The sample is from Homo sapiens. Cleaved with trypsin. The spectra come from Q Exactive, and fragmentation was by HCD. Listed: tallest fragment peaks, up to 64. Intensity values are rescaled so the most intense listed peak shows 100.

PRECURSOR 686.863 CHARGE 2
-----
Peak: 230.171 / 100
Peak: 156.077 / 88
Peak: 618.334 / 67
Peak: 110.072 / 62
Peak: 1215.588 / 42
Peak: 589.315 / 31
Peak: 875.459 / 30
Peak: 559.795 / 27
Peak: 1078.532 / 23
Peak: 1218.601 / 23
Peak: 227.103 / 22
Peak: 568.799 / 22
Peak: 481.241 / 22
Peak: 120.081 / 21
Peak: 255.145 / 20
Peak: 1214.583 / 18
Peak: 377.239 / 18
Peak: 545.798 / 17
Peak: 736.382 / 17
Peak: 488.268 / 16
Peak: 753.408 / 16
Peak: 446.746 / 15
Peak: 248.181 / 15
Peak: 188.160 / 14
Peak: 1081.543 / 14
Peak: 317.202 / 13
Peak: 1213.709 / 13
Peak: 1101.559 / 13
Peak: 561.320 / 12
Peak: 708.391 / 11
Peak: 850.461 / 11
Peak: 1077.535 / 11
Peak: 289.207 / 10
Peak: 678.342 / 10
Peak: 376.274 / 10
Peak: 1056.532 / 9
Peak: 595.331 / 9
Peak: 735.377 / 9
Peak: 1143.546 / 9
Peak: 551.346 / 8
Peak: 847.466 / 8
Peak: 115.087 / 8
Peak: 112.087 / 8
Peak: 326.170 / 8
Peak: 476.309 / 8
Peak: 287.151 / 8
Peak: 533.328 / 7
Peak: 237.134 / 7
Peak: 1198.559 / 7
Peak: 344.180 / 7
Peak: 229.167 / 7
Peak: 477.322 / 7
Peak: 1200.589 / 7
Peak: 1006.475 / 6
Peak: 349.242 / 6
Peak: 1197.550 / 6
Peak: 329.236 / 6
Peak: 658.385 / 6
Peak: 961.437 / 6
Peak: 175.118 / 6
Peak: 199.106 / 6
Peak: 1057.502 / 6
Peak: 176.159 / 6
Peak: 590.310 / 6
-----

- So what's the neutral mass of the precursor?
  Take the m/z, subtract 1.00728, multiply what remains by 2, and you get 1371.711 Da.

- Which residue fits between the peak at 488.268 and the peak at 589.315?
  The spacing of 101.047 matches threonine (T), whose residue mass is 101.048.

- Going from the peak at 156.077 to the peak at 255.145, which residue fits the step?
  Taking the difference yields 99.068, in agreement with valine (V), residue mass 99.068.

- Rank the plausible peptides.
  [TMT6plex]-SGNTFRPEVH
ID confidence: confident

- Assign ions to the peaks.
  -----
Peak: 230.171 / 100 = tag ion
Peak: 156.077 / 88 = y1
Peak: 618.334 / 67 = none
Peak: 110.072 / 62 = immonium H
Peak: 1215.588 / 42 = none
Peak: 589.315 / 31 = b4
Peak: 875.459 / 30 = b6-NH3
Peak: 559.795 / 27 = b8 2+
Peak: 1078.532 / 23 = none
Peak: 1218.601 / 23 = none
Peak: 227.103 / 22 = none
Peak: 568.799 / 22 = none
Peak: 481.241 / 22 = y4
Peak: 120.081 / 21 = immonium F
Peak: 255.145 / 20 = y2
Peak: 1214.583 / 18 = none
Peak: 377.239 / 18 = none
Peak: 545.798 / 17 = none
Peak: 736.382 / 17 = b5
Peak: 488.268 / 16 = b3
Peak: 753.408 / 16 = none
Peak: 446.746 / 15 = b6 2+
Peak: 248.181 / 15 = none
Peak: 188.160 / 14 = none
Peak: 1081.543 / 14 = none
Peak: 317.202 / 13 = b1
Peak: 1213.709 / 13 = none
Peak: 1101.559 / 13 = b8-NH3
Peak: 561.320 / 12 = a4
Peak: 708.391 / 11 = a5
Peak: 850.461 / 11 = none
Peak: 1077.535 / 11 = none
Peak: 289.207 / 10 = a1
Peak: 678.342 / 10 = none
Peak: 376.274 / 10 = none
Peak: 1056.532 / 9 = y9
Peak: 595.331 / 9 = none
Peak: 735.377 / 9 = none
Peak: 1143.546 / 9 = none
Peak: 551.346 / 8 = none
Peak: 847.466 / 8 = none
Peak: 115.087 / 8 = none
Peak: 112.087 / 8 = immonium R-NH3
Peak: 326.170 / 8 = internal-PEV
Peak: 476.309 / 8 = none
Peak: 287.151 / 8 = none
Peak: 533.328 / 7 = none
Peak: 237.134 / 7 = y2-H2O
Peak: 1198.559 / 7 = none
Peak: 344.180 / 7 = none
Peak: 229.167 / 7 = none
Peak: 477.322 / 7 = none
Peak: 1200.589 / 7 = none
Peak: 1006.475 / 6 = none
Peak: 349.242 / 6 = none
Peak: 1197.550 / 6 = none
Peak: 329.236 / 6 = none
Peak: 658.385 / 6 = none
Peak: 961.437 / 6 = none
Peak: 175.118 / 6 = none
Peak: 199.106 / 6 = none
Peak: 1057.502 / 6 = none
Peak: 176.159 / 6 = none
Peak: 590.310 / 6 = none
-----

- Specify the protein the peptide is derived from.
  Immunoglobulin alpha-2 heavy chain (P0DOX2), residues 324 to 333 (other genes whose proteins hold it: 2).

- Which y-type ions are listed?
  y1, y2, y4 and y9.

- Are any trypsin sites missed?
  There are none.